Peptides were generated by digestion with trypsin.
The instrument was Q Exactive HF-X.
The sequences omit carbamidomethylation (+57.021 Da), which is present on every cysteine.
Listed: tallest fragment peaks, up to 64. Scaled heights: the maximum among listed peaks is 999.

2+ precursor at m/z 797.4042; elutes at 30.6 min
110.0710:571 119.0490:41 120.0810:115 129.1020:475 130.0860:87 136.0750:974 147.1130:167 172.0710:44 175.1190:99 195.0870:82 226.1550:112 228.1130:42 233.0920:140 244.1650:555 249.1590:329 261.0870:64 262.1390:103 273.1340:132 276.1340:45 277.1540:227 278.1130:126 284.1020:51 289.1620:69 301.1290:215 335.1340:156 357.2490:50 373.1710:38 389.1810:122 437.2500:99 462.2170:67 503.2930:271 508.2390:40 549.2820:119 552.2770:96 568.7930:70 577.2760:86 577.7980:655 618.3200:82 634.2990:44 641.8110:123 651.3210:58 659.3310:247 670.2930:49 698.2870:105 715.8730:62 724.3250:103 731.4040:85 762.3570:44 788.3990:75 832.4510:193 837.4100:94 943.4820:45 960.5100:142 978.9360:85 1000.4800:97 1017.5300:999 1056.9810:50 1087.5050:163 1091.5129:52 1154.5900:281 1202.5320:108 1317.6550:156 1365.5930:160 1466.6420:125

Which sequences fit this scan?
YLYHGQTLDTLGGR, probability 99%

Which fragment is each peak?
110.0710 immonium H
136.0750 immonium Y
175.1190 y1
195.0870 HG internal
249.1590 a2
273.1340 YH-28 internal
277.1540 b2
289.1620 y3
301.1290 YH internal
503.2930 y5
549.2820 a4
568.7930 y11-18^2
577.2760 b4
577.7980 y11^2
618.3200 y6
634.2990 b5
659.3310 y12^2
715.8730 y13^2
731.4040 y7
762.3570 b6
788.3990 precursor-18^2
832.4510 y8
943.4820 y9-17
960.5100 y9
1017.5300 y10
1091.5129 b9
1154.5900 y11
1317.6550 y12
Probable co-eluting peptide: KTYDSYLGDDYVR (2+), giving y3 437.2500, b4 508.2390, y4 552.2770, y6 724.3250, y7 837.4100, y9 1087.5050, y10 1202.5320, y11 1365.5930, y12 1466.6420